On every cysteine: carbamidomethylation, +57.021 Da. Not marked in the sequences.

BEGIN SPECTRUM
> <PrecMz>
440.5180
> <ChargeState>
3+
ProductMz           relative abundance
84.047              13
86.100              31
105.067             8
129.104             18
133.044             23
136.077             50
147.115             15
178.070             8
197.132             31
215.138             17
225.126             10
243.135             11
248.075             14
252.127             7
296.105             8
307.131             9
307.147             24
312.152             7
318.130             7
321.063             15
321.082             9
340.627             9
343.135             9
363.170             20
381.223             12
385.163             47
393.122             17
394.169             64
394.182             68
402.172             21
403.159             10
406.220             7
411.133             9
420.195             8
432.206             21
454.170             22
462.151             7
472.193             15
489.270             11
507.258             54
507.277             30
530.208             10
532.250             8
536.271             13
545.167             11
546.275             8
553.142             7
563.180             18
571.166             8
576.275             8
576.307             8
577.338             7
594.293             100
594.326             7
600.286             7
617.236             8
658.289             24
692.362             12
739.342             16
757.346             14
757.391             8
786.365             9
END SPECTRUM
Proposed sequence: EICCYSISCK
Confidence in the match: 0.99
Elemental formula: C53H86N14O19S3
Bonds covered: 8 of 9
Observed mass: 1318.532 Da
Annotation: y1-H2O at 129.104, imm. C(cam) at 133.044, imm. Y at 136.077, y1 at 147.115, a2 at 215.138, b2-H2O at 225.126, b2 at 243.135, y2 at 307.147, int CYS-H2O at 393.122, y3 at 394.182, b3 at 403.159, int CYS at 411.133, y4 at 507.258, y8-H2O²⁺ at 530.208, int CCYS at 571.166, y5-H2O at 576.275, y5 at 594.293, y6-H2O at 739.342, y6 at 757.346

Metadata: The sample comes from Homo sapiens. Digestion enzyme: trypsin. The spectra were recorded on TripleTOF 5600.